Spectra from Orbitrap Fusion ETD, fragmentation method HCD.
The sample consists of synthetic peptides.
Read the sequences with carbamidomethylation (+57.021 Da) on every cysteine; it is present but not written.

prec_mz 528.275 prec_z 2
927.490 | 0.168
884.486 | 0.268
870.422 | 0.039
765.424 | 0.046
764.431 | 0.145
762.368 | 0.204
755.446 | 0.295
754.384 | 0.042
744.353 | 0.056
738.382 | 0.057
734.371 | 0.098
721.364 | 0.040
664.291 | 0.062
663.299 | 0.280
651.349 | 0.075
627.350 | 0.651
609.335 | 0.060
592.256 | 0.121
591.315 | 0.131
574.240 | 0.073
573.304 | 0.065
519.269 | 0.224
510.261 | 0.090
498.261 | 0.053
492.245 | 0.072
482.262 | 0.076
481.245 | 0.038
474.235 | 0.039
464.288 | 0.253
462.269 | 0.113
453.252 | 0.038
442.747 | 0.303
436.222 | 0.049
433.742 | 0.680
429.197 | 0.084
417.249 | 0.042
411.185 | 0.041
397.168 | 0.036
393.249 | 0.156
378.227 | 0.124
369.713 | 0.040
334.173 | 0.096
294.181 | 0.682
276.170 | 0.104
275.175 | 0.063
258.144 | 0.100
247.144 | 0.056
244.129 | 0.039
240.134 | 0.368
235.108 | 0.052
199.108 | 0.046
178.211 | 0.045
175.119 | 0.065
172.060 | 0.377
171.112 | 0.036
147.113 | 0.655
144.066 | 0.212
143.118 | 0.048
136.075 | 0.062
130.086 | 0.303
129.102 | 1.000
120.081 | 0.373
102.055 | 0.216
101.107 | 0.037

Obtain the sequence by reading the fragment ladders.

The precursor's neutral mass is 1054.535 Da, given m/z 528.275 and charge 2+.

The y ladder begins at 19.018 (water plus a proton) and is read from the C-terminus:
y1 147.113: +128.095 = K
y2 294.181: +147.068 = F
y3 393.249: +99.068 = V
y4 464.288: +71.039 = A
y5 627.350: +163.062 = Y
y6 755.446: +128.096 = K
y7 884.486: +129.040 = E
From: last y ion; to: whole peptide (MH+); difference: 171.06 = a mass that would fit G + N

b ions, from the N-terminus, starting at a proton (1.007):
b ion 172.060: +171.053 = a mass that would fit G + N
b ion 429.197: +257.137 = a mass that would fit E + K, or R + T
b ion 592.256: +163.059 = Y
b ion 663.299: +71.043 = A
b ion 762.368: +99.069 = V
From the last b ion to the whole peptide (MH+ - H2O): 275.16 = a mass that would fit F + K

These singly charged ions give only part of the sequence: <171.053>EKYAVFK.

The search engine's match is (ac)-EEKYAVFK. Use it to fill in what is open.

Gap 171.053 -> (ac)-E (171.053)
Peptide mass: 1054.534 Da (calculated).

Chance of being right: 0.90
Explained peaks: y1-H2O at 129.102 | y2 at 294.181 | y7-H2O 2+ at 433.742 | y1 at 147.113 | y5 at 627.350 | b1 at 172.060 | immonium F at 120.081 | int. EK-H2O at 240.134 | y7 2+ at 442.747 | y1-NH3 at 130.086 | y6 at 755.446 | b5 at 663.299 | y7 at 884.486 | y4 at 464.288 | parent-H2O 2+ at 519.269 | immonium E at 102.055 | a1 at 144.066 | b6 at 762.368 | y3 at 393.249 | y6 2+ at 378.227 | b4 at 592.256 | int. KYAV at 462.269 | y2-H2O at 276.170 | int. EK at 258.144 | a6 at 734.371 | int. YAV at 334.173 | b3 at 429.197 | int. EKYA at 492.245 | immonium Y at 136.075 | b6-H2O at 744.353 | int. VF at 247.144 | int. YA at 235.108 | int. AV-CO at 143.118 | b3-H2O at 411.185 | y6-NH3 2+ at 369.713 | int. YAVF at 481.245 | immonium K at 101.107 | int. AV at 171.112